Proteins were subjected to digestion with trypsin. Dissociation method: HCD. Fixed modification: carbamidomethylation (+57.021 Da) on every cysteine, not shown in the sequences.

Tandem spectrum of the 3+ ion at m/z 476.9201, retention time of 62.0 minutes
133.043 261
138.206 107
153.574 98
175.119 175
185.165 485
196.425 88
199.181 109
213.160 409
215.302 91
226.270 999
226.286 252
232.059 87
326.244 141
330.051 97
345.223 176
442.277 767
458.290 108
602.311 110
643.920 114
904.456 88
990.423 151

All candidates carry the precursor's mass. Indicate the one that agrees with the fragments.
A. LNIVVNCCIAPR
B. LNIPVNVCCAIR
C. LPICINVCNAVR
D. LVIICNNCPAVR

D = LVIICNNCPAVR.

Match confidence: near certain, 99%
Explained peaks: 175.119 = y(1), 345.223 = y(3), 442.277 = y(4), 602.311 = y(5), 990.423 = y(8), 213.160 = b(2), 326.244 = b(3), 185.165 = a(2), 133.043 = immonium C(cam)